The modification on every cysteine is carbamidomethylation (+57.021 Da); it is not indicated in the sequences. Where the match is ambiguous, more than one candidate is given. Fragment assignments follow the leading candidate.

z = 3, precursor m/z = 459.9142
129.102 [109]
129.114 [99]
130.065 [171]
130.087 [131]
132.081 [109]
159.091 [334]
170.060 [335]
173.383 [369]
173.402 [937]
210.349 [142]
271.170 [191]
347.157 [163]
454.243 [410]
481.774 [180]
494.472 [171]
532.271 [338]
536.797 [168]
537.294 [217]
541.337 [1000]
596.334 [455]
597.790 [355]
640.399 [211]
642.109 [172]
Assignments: [(541.337, "y5+"), (271.170, "y5++"), (640.399, "y6+ +V"), (481.774, "y9++ +GQH"), (596.334, "y11++ +TQ"), (129.102, "y1-H2O+"), (130.087, "y1-NH3+"), (536.797, "y10-H2O++"), (537.294, "y10-NH3++"), (454.243, "parent-NH3+++"), (159.091, "imm(W)")]
Leading candidate: WTQGQHVPPSIK (prob. 90%)
PTMs: none | Elemental formula: C63H96N18O17 | Matched intensity: 50% | Cleavages seen: 4 of 11 | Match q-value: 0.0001 | Taxon: Ferrimicrobium acidiphilum | Measured neutral mass: 1376.721 Da | Stretches of unproven order: T2-Q3, G4-H6, P8-K12

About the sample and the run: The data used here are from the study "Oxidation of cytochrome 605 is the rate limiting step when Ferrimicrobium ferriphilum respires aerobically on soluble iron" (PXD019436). The sample originates from Ferrimicrobium acidiphilum DSM 19497. Conditions of this sample: run type: fraction series; strain: DSM 19497; material: cells; fraction: basic reverse phase fraction 08. Protease: trypsin. Note that the data were acquired on Orbitrap Fusion with HCD fragmentation.